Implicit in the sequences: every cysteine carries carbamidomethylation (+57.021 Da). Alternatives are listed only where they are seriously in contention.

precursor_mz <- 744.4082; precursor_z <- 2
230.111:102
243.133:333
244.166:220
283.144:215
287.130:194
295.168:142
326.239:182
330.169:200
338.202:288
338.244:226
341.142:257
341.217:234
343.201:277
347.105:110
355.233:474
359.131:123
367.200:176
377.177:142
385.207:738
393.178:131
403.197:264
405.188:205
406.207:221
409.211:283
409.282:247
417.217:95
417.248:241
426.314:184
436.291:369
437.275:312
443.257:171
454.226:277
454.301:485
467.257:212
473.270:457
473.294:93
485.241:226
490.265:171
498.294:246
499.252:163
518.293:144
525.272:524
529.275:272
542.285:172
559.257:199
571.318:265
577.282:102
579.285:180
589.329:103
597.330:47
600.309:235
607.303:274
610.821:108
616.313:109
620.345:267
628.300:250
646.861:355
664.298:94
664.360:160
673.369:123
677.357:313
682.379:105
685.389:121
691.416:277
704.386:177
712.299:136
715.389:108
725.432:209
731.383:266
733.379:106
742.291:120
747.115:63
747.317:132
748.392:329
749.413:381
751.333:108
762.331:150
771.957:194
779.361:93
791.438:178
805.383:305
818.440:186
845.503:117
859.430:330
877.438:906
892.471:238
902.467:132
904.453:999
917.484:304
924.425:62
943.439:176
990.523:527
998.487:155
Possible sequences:
1. LGVDIIEAGFPAASK, probability 0.99
Modified residues: none
Monoisotopic mass: 1486.8031 Da
Error: -0.9 ppm
Share of listed intensity explained: 21%
Cleavages seen: 7 of 14
Precursor neutral mass: 1486.802 Da
Ions assigned: 473.270 -> y5+ | 620.345 -> y6+ | 677.357 -> y7+ | 748.392 -> y8+ | 877.438 -> y9+ | 990.523 -> y10+ | 385.207 -> b4+ | 498.294 -> b5+ | 731.383 -> y8-NH3+ | 859.430 -> y9-H2O+ | 367.200 -> b4-H2O+ | 230.111 -> int. AAS

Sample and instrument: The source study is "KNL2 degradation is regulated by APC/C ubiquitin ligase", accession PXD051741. organism=Arabidopsis thaliana. Recorded for this sample: extract: IgG bead affinity purification, in-gel tryptic digest. The peptides result from digestion with trypsin. Acquisition was done on maXis.